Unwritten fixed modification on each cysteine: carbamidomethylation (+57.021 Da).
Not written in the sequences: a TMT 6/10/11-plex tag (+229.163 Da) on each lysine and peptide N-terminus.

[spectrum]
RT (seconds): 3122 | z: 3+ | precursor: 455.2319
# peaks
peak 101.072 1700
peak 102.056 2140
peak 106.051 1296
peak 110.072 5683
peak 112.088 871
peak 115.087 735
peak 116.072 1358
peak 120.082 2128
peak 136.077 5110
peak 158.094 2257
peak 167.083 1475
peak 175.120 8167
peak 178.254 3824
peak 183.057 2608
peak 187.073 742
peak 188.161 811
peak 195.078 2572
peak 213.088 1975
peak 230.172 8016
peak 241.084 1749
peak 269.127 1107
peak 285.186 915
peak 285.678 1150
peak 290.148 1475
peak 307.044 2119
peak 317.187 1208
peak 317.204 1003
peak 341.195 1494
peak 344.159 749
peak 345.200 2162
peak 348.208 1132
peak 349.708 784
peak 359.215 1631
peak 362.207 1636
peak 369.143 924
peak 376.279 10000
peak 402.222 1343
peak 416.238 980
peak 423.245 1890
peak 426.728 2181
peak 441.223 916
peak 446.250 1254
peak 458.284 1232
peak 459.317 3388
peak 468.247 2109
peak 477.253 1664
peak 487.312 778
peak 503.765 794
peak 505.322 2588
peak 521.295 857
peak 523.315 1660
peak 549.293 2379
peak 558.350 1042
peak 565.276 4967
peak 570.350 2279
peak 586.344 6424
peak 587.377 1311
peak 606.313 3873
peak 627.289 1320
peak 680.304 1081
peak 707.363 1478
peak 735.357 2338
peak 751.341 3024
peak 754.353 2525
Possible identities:
1. EVQHETAAYS, probability 0.99
Modifications: only the fixed ones | Chemical formula: C56[13C]4H91N14[15N]O21 | Mass error: +8.8 ppm | Matched intensity: 30% | Cleavages seen: 7 of 9 | Protein: 4Fe-4S ferredoxin iron-sulfur binding domain protein (Dhaf_1983, B8FRA8) | Stretches of unproven order: A7-Y9
Peak annotations:
m/z 101.07: imm. Q
m/z 102.06: imm. E
m/z 106.05: y1
m/z 110.07: imm. H
m/z 136.08: imm. Y
m/z 230.17: tag ion
m/z 359.22: b1
m/z 362.21: b4^2
m/z 426.73: b5^2
m/z 458.28: b2
m/z 468.25: b6-H2O^2
m/z 477.25: b6^2
m/z 503.77: b7-H2O^2
m/z 558.35: a3
m/z 586.34: b3

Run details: Sample source (organism): Desulfitobacterium hafniense DCB-2. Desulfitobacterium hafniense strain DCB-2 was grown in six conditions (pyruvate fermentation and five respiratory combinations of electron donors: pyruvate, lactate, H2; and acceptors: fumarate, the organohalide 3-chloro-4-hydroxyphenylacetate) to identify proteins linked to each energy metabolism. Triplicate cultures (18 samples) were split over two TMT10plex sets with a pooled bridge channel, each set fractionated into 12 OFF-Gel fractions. The sample: strain: DCB-2; material: cells; extract: OFF-Gel peptide fraction; fraction: 01. Protease for the digest: trypsin. MS instrument: Orbitrap Fusion Lumos | fragmentation: HCD.